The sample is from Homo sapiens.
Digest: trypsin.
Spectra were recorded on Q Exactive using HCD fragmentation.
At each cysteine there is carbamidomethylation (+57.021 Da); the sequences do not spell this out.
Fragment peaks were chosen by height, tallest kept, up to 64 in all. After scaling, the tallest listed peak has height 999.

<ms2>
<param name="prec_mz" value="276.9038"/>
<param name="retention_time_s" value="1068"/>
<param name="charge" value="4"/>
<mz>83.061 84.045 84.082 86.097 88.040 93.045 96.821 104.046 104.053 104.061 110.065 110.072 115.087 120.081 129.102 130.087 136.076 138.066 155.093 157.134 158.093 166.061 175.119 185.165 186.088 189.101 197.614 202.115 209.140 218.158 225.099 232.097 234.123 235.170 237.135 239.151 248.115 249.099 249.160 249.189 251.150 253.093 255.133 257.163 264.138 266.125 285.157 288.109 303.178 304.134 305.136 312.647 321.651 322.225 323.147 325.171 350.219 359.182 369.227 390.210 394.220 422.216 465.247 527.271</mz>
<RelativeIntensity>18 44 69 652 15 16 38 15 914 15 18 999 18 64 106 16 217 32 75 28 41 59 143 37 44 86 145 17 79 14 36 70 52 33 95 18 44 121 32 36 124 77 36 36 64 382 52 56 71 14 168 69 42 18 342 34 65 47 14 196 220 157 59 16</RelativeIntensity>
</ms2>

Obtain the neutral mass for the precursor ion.
1103.586 Da, found by subtracting 1.00728 from the m/z and multiplying the difference by 4.

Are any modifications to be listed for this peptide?
No modifications to list.

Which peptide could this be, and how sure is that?
IHVIDHSGAR (99%)

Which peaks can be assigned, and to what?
{"y1": 175.119, "y3": 303.178, "y4": 390.210, "y5": 527.271, "y5++": 264.138, "y6++": 321.651, "b2": 251.150, "b3": 350.219, "y1-NH3": 158.093, "y5-H2O++": 255.133, "y6-H2O++": 312.647, "a3": 322.225, "int. HVID": 465.247, "L/I immonium": 86.097, "D immonium": 88.040, "H immonium": 110.072}

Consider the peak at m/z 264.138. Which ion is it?
m/z 264.138 is identified as y5++, representing the last 5 residues (HSGAR), charge 2+.

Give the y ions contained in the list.
y1, y3, y4, y5 and y6.